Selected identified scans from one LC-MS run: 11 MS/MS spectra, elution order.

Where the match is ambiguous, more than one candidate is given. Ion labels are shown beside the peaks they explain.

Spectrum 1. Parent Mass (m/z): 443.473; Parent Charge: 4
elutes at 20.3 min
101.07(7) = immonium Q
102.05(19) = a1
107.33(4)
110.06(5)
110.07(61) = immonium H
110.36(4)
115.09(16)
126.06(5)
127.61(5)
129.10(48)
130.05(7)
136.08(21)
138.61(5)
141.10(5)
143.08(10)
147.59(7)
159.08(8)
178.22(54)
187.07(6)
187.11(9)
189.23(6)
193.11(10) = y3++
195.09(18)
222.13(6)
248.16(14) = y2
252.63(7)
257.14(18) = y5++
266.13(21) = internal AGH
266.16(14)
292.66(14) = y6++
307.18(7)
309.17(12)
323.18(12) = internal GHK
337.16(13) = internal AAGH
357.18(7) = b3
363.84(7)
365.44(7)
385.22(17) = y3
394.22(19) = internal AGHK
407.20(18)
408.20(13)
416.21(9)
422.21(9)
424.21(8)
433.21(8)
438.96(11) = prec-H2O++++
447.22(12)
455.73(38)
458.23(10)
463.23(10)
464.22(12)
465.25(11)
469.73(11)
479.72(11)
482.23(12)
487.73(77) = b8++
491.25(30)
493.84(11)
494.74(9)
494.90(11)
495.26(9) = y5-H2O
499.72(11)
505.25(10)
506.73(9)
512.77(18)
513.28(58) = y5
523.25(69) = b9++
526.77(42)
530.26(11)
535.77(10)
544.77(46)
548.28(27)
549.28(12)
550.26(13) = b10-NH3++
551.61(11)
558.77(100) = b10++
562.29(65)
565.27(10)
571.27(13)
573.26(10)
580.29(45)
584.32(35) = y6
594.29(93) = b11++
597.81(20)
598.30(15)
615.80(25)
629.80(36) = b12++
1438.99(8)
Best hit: EARQRM[+15.9949]ADAAAAAGHKT - 0.99
Bonds covered: 8 of 16
Neutral mass: 1769.863 Da
Order not shown by the fragments: E1-R3, Q4-D8, A13-G14, K16-T17

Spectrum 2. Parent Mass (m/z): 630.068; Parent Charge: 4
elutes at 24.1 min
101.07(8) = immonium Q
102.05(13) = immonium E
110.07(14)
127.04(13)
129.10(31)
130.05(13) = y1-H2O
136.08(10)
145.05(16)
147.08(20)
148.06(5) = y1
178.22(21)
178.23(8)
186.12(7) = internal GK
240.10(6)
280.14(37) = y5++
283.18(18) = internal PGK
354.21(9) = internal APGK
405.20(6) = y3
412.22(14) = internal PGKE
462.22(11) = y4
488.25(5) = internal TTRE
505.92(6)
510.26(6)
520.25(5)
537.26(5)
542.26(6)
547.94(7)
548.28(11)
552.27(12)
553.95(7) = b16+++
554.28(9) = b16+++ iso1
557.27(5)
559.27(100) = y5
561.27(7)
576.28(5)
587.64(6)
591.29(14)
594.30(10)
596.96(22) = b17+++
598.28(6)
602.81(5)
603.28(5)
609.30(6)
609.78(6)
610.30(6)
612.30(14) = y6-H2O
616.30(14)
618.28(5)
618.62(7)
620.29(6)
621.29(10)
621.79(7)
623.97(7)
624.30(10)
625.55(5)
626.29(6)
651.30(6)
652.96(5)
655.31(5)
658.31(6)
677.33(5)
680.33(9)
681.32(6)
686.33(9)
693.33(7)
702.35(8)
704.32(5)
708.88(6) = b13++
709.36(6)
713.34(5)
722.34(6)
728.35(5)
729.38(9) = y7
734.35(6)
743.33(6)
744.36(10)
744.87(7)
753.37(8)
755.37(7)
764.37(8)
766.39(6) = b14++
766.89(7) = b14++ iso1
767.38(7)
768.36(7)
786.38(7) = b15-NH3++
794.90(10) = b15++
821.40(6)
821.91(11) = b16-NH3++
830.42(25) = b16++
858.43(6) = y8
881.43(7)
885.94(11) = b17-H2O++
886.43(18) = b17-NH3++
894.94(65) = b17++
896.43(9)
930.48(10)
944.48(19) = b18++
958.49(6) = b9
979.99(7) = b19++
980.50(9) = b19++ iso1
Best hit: KTTREAAEAKTTQDGAEVAPGKEE - 0.90
Bonds covered: 11 of 23
Neutral mass: 2516.243 Da
Order not shown by the fragments: K1-A9, K10-Q13, K22-E23

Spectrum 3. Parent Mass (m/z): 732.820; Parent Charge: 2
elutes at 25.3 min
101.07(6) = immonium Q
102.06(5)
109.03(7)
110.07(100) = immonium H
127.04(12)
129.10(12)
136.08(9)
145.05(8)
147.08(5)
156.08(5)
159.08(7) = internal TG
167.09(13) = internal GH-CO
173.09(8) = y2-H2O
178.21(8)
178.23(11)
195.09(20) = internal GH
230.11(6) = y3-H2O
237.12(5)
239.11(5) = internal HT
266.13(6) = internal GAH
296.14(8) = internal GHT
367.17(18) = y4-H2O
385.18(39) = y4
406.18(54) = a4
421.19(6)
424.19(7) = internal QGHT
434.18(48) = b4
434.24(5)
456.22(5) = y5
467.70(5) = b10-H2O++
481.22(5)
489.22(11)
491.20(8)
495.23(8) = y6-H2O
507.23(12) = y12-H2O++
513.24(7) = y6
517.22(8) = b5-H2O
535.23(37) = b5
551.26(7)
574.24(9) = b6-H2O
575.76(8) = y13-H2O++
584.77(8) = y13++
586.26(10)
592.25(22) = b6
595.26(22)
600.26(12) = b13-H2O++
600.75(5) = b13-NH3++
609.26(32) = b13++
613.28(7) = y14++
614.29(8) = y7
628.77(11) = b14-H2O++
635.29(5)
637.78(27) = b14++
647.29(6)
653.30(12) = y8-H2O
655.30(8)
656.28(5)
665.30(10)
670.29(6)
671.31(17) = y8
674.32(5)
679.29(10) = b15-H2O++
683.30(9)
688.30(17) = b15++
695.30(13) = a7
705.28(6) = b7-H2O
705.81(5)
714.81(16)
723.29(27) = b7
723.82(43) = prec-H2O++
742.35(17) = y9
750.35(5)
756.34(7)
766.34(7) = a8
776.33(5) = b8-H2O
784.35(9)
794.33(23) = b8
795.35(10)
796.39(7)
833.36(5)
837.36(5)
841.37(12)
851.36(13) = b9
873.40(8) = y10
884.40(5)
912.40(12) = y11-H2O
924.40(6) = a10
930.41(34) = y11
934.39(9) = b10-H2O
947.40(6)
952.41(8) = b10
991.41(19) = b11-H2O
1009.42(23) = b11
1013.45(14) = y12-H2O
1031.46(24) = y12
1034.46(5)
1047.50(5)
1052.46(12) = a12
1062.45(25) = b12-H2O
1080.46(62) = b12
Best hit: [-17.0265]-QQGHTGMAGTGAHGTA - 0.99
Bonds covered: 14 of 15
Neutral mass: 1463.625 Da
Order not shown by the fragments: Q1-Q2

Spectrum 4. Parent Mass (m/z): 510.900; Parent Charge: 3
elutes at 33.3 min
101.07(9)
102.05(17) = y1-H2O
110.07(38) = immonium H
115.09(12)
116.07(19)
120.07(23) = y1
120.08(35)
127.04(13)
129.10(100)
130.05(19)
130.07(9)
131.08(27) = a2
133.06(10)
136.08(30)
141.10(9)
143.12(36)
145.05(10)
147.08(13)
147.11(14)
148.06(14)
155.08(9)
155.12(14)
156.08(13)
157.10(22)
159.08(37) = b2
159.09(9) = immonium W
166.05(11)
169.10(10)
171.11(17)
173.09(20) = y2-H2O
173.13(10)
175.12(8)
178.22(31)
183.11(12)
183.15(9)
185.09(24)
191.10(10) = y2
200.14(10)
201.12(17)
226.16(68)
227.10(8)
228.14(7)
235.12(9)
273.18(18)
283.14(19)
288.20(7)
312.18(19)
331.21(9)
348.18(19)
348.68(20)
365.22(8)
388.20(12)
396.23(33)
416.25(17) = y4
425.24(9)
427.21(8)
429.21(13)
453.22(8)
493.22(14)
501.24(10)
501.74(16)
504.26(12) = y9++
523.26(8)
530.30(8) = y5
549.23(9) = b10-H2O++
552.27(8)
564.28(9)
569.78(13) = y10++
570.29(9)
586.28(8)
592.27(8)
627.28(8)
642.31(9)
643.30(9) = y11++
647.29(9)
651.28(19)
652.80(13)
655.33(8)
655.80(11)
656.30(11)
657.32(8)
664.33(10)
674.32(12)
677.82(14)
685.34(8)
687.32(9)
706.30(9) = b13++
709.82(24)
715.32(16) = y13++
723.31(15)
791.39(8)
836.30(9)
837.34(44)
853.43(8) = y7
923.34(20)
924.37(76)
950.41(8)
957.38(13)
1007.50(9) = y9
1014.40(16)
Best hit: TGSM[+15.9949]MGPHWNPKAT - 0.85; TGSMM[+15.9949]GPHWNPKAT - 0.10
These differ only in where the modification sits.
Bonds covered: 10 of 13
Neutral mass: 1529.678 Da
Order not shown by the fragments: G6-P7, H8-W9, P11-K12

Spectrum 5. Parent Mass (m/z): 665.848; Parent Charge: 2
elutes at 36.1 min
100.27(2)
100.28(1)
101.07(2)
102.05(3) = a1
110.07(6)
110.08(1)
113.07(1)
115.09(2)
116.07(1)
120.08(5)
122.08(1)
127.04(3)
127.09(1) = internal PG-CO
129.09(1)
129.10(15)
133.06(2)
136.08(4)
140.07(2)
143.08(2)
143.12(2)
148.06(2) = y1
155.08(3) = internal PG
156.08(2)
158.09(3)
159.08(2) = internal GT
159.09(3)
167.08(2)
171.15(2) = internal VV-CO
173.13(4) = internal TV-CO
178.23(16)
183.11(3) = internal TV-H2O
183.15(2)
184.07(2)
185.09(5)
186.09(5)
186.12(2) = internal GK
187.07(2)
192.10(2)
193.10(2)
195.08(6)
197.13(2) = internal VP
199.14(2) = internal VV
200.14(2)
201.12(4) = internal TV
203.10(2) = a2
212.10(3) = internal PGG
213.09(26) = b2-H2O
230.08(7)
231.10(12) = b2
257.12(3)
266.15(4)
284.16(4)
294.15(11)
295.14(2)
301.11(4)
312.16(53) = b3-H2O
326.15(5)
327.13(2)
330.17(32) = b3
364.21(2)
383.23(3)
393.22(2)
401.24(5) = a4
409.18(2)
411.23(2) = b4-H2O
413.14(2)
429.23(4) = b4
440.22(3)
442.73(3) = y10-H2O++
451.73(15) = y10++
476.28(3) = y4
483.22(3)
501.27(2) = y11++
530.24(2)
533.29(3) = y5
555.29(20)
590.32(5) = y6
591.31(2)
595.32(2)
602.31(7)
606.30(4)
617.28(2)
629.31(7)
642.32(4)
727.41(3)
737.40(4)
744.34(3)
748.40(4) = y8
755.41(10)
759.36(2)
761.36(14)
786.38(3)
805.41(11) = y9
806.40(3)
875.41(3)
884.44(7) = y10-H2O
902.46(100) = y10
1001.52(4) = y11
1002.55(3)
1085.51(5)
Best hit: ETVVPGGTGGKSLE - 0.99
Bonds covered: 9 of 13
Neutral mass: 1329.681 Da
Order not shown by the fragments: E1-T2, G7-T8, K11-L13

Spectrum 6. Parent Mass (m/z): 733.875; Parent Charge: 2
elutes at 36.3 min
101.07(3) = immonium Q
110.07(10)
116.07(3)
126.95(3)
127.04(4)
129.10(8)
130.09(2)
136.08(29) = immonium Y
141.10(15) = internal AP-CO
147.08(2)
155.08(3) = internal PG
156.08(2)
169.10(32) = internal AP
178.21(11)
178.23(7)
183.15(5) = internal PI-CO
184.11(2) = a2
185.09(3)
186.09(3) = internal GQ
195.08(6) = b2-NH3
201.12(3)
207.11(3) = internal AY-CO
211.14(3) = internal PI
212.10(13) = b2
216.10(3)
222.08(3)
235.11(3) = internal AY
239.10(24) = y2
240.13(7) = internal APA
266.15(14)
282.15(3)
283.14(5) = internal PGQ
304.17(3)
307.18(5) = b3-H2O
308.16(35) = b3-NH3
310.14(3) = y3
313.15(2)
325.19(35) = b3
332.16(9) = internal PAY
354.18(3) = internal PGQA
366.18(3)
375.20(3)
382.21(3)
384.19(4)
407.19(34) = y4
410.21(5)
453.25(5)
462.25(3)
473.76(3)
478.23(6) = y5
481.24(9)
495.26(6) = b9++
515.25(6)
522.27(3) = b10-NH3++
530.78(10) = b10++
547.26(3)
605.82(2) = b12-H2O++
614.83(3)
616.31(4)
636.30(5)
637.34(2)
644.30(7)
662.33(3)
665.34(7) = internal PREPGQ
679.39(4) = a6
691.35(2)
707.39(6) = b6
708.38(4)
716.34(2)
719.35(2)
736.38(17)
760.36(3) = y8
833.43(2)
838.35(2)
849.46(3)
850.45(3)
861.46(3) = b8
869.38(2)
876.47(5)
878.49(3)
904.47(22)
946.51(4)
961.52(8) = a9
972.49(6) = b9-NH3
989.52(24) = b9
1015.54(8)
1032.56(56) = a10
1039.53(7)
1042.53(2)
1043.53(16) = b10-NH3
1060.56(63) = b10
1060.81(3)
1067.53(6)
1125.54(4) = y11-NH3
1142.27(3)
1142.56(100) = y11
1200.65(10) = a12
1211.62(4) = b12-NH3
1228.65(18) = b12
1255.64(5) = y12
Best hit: NPIPREPGQAPAYG - 0.99
Bonds covered: 8 of 13
Neutral mass: 1465.735 Da
Order not shown by the fragments: N1-P2, P4-E6, P7-G8, Y13-G14

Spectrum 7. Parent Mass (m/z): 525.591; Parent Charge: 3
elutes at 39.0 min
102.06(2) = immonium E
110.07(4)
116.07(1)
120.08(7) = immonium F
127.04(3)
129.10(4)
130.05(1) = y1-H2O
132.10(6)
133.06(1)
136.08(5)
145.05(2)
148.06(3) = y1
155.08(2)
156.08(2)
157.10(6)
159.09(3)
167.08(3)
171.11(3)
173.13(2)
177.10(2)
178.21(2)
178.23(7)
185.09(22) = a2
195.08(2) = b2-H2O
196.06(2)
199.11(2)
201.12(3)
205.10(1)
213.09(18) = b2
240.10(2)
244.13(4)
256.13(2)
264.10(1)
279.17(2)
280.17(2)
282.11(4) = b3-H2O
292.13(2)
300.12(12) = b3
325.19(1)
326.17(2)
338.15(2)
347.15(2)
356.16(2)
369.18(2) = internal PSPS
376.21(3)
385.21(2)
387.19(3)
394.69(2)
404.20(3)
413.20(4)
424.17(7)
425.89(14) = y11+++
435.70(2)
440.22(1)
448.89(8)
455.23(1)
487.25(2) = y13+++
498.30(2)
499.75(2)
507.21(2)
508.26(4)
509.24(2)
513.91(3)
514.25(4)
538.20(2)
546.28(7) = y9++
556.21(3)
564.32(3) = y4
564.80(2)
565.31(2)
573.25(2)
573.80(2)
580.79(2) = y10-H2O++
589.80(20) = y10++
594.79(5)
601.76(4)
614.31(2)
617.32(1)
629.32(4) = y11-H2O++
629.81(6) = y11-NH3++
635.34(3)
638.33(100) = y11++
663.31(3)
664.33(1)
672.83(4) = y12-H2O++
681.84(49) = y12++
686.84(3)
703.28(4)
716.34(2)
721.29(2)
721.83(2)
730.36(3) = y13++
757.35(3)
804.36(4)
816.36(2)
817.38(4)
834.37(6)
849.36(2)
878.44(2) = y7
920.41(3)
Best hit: DPSPSGRENAFRIE - 0.99
Bonds covered: 8 of 13
Neutral mass: 1573.751 Da
Order not shown by the fragments: G6-R7, E8-A10, F11-I13

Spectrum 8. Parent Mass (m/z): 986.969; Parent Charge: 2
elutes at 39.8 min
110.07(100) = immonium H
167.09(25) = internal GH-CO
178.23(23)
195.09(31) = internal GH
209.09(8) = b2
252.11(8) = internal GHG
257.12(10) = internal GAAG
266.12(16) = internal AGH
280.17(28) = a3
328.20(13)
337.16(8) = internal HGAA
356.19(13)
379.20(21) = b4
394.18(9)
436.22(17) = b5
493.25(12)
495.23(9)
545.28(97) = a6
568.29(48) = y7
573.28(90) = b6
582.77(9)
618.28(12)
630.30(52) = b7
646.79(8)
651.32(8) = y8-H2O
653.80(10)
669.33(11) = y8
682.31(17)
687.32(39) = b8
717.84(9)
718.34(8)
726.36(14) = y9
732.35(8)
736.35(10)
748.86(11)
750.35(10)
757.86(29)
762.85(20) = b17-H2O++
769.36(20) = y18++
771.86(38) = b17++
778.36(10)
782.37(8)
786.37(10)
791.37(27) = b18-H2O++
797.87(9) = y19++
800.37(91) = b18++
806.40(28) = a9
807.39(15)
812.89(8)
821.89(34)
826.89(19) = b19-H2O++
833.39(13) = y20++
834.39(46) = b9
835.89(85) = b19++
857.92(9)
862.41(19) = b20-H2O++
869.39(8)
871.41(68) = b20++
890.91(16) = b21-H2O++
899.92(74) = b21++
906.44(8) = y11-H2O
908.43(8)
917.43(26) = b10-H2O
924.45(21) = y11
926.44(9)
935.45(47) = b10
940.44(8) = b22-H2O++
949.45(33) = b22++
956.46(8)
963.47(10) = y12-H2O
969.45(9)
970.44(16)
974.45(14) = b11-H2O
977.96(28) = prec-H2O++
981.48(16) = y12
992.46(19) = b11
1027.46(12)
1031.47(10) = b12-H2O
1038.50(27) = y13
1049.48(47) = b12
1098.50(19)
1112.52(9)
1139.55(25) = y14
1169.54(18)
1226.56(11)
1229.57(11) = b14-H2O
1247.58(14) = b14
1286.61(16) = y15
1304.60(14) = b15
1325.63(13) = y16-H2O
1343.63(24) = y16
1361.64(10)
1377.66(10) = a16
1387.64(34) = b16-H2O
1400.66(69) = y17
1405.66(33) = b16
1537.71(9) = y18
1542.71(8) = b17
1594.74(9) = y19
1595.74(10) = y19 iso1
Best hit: [-17.0265]-QPVAGHGGFTGGPTGTHGAAGVG - 0.99
Bonds covered: 20 of 22
Neutral mass: 1971.923 Da
Order not shown by the fragments: Q1-P2, P13-T14

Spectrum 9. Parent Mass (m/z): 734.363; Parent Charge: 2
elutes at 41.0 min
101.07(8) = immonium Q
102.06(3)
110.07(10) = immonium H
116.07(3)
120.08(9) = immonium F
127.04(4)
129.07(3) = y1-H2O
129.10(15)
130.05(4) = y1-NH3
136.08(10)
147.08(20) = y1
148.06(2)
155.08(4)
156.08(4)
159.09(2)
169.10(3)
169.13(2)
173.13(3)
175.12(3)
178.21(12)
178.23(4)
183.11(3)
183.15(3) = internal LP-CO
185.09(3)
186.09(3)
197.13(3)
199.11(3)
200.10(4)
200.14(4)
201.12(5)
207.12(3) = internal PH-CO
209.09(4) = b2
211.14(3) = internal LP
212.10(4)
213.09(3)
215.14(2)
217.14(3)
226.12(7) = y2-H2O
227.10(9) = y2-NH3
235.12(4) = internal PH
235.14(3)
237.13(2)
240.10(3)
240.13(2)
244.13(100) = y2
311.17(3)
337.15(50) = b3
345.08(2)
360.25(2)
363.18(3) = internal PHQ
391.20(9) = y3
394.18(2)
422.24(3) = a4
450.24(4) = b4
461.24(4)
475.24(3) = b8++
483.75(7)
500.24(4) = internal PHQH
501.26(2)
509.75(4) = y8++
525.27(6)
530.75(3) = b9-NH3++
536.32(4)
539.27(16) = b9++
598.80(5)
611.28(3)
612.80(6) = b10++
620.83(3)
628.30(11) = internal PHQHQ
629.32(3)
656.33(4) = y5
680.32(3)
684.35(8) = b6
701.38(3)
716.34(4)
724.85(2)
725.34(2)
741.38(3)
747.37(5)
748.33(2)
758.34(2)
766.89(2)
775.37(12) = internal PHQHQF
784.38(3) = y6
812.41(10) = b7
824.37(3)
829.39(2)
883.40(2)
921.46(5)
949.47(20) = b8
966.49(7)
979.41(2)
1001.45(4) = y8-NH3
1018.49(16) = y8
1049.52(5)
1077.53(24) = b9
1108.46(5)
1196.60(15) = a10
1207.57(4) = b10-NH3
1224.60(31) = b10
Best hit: [-17.0265]-QPQLPHQHQFPQ - 0.99
Bonds covered: 9 of 11
Neutral mass: 1466.711 Da
Order not shown by the fragments: Q1-P2, P5-H6

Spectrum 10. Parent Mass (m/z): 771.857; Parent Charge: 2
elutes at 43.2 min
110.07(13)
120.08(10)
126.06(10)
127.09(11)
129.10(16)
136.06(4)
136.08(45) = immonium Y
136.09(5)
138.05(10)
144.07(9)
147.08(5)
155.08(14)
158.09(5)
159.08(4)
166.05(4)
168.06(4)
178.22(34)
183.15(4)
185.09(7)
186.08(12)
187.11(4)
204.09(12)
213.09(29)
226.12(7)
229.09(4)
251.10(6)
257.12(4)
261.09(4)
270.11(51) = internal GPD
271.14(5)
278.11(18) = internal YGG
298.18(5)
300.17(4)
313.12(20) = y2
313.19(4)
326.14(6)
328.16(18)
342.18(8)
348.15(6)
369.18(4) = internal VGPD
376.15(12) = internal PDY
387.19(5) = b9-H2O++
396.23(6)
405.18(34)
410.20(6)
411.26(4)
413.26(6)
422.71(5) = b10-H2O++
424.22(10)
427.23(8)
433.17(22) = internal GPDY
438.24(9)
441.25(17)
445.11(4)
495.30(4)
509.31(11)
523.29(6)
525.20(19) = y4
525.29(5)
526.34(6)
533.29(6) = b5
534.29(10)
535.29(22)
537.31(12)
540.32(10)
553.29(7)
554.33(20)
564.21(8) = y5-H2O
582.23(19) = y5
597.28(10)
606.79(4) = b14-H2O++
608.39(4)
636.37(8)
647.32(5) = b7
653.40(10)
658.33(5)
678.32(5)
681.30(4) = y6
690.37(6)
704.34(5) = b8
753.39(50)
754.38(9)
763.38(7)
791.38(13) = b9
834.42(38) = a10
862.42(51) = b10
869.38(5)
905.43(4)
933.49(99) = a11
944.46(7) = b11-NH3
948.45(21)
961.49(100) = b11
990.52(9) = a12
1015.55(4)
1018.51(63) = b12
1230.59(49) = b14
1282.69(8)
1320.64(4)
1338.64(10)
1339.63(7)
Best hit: RGGVYGGGSAVGPDYM - 0.99
Bonds covered: 8 of 15
Neutral mass: 1541.699 Da
Order not shown by the fragments: R1-Y5, P13-D14, Y15-M16

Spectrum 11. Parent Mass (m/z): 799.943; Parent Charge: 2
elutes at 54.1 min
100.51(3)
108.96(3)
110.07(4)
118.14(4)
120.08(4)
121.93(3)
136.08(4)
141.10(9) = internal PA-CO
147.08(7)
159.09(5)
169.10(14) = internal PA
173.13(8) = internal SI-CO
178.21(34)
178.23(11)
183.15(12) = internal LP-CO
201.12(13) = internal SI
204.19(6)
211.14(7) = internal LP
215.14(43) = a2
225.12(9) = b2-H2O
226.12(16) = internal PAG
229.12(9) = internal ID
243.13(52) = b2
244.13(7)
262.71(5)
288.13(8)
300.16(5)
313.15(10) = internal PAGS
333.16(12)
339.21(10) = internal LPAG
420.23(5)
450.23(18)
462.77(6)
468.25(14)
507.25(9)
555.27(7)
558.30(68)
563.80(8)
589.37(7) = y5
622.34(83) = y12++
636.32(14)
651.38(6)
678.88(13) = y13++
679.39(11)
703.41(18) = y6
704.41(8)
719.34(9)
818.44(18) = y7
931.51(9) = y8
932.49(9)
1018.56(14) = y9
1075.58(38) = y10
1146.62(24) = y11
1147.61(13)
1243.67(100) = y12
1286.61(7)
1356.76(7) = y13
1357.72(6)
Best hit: EILPAGSIDNTTRLV - 0.99
Bonds covered: 9 of 14
Neutral mass: 1597.871 Da
Order not shown by the fragments: E1-I2, T11-V15

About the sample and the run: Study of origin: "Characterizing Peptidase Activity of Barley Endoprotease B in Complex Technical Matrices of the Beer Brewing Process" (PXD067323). Species in the dataset: Hordeum vulgare subsp. vulgare and Komagataella phaffii. The study characterises the cleavage specificity of recombinant barley endoprotease B, secreted by Komagataella phaffii, in four brewing matrices (raw barley, malt, wort and beer). Matrix extracts were incubated in triplicate with the enzyme or with water as a reference. Released peptides were analysed by peptidomics to derive cleavage motifs and gluten peptide hydrolysis. The peptides under study were measured in the absence of a protease digestion step. Instrument used: Orbitrap Fusion Lumos. Fragmentation used: HCD.